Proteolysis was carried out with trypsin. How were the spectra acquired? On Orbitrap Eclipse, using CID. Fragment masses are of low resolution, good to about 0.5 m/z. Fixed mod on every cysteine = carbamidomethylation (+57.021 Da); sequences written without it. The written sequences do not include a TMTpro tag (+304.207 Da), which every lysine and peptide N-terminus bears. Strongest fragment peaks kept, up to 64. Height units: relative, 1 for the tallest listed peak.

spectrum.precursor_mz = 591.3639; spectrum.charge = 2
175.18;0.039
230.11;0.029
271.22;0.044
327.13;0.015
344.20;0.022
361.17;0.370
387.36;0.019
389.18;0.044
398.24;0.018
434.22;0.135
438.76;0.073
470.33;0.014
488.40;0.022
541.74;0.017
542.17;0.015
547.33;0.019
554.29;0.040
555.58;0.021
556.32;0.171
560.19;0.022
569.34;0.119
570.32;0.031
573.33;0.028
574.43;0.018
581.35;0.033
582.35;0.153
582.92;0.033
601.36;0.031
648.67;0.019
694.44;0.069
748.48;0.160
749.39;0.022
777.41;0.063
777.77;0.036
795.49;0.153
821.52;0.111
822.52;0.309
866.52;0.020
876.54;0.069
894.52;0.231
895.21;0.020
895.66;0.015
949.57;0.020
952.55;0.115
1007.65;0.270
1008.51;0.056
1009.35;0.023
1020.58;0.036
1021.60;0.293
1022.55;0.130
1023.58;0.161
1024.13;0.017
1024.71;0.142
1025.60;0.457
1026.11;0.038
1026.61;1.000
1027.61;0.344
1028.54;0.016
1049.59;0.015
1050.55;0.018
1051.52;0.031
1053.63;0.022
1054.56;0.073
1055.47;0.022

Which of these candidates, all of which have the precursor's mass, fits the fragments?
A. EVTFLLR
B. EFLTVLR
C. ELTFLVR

Selected: B, EFLTVLR. Matched b and y ions stand at 5 for A, 11 for B and 8 for C.

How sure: very high
Fragment assignments: y_1 (175.18); y_2-NH3 (271.22); b_1 (434.22); y_4-H2O (470.33); y_4 (488.40); b_2 (581.35); prec-H2O(2+) (582.35); y_5 (601.36); b_3 (694.44); y_6 (748.48); y_6 isotope (749.39); b_4-H2O (777.41); b_4 (795.49); a_5 (866.52); b_5-H2O (876.54); b_5 (894.52); b_6 (1007.65); b_6 isotope (1008.51)